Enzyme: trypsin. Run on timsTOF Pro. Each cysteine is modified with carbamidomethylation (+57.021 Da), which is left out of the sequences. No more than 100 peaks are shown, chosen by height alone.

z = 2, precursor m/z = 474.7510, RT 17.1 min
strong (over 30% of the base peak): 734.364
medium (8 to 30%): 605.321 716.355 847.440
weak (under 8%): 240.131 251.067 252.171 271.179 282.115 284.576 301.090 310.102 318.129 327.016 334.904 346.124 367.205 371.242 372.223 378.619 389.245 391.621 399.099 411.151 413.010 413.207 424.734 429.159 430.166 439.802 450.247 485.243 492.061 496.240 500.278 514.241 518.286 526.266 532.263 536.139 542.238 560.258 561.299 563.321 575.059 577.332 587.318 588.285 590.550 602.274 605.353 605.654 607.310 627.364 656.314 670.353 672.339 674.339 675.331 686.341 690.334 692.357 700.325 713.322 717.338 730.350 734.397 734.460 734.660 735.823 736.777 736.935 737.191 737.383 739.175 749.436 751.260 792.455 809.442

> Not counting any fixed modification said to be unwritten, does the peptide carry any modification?
No.

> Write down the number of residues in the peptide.
8 residues.

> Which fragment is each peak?
271.18 = y2-NH3 | 318.13 = int. SET | 346.12 = int. ESE | 371.24 = y3-H2O | 372.22 = y3-NH3 | 389.25 = y3 | 500.28 = y4-H2O | 518.29 = y4 | 542.24 = b5-H2O | 560.26 = b5 | 587.32 = y5-H2O | 588.29 = y5-NH3 | 605.32 = y5 | 716.36 = y6-H2O | 717.34 = y6-NH3 | 734.36 = y6 | 847.44 = y7

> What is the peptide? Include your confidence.
TIESETLR
Reliability: 99%

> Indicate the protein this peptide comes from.
Mitochondrial import inner membrane translocase subunit TIM44 (TIMM44, E1B844), residues 108 to 115; number of other genes with the same peptide: 1.

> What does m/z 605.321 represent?
The ion observed at m/z 605.321 is y5. It represents the last 5 residues (SETLR), charge 1+.

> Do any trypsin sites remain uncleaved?
No, none.

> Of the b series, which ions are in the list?
b5.